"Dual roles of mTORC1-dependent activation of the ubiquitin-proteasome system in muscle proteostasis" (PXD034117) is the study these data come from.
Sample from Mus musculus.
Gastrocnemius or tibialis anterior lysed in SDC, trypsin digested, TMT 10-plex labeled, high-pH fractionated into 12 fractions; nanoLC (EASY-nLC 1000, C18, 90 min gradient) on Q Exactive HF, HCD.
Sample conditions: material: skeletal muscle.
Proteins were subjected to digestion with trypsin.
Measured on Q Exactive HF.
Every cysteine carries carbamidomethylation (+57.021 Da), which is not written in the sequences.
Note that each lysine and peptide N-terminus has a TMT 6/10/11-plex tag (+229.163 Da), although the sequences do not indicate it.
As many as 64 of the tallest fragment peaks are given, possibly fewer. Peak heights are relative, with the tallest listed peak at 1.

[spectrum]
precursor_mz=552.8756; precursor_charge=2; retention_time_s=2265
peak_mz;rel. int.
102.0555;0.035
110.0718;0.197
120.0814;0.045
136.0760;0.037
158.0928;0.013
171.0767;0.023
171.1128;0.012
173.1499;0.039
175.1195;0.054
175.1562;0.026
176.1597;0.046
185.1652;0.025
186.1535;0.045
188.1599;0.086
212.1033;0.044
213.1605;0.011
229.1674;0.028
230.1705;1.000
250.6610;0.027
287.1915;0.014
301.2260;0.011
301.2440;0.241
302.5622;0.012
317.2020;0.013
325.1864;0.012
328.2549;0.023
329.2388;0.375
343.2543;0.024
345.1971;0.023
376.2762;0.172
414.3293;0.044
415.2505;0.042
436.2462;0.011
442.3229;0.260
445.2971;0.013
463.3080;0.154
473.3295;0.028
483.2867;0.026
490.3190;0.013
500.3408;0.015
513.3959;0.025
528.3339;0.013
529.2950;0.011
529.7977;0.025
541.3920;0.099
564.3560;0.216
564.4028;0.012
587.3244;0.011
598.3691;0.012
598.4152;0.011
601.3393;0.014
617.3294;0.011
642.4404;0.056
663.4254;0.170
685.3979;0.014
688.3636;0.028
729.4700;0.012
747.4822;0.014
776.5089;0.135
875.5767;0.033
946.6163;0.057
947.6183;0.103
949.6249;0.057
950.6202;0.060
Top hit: VVLYLLR
Probability: 40%
Alternative assignments: VLVYLLR (25%)
These differ by one swap of neighbours.
Annotation (best match):
y1 175.1195
y4 564.3560
y6 776.5089
b1 329.2388
b3 541.3920
y1-NH3 158.0928
a1 301.2440
a3 513.3959
imm(Y) 136.0760
intact tag 230.1705